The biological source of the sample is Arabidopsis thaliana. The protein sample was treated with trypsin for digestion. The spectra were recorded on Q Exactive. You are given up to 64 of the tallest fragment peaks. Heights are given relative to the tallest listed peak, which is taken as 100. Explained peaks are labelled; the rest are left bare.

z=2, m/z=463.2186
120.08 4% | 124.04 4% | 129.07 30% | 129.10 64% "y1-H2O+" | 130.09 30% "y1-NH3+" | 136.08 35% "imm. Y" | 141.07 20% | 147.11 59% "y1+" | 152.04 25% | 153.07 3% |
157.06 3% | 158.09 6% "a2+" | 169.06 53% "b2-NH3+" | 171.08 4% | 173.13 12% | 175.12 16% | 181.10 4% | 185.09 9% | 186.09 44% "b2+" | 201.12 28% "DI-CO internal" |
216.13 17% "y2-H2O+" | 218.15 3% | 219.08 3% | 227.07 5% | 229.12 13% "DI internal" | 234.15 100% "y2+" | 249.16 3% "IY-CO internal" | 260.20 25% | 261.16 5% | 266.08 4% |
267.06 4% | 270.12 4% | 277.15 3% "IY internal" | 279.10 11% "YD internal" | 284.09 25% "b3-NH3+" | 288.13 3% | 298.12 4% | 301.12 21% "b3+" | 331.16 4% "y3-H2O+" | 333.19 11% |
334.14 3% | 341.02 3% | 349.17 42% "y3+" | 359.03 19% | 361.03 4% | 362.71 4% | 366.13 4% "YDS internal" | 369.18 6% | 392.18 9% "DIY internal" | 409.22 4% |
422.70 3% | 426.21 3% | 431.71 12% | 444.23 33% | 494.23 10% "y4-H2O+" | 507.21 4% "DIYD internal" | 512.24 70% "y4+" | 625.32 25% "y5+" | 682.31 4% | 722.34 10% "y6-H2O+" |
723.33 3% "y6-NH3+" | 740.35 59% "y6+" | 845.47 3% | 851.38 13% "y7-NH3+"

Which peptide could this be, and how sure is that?
GQDIYDSK
Confidence: confident, 99%

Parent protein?
Citrate synthase 3, peroxisomal (CSY3, Q9SJH7), residues 202 to 209 (other genes whose proteins hold it: 2).

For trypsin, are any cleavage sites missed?
Zero missed sites.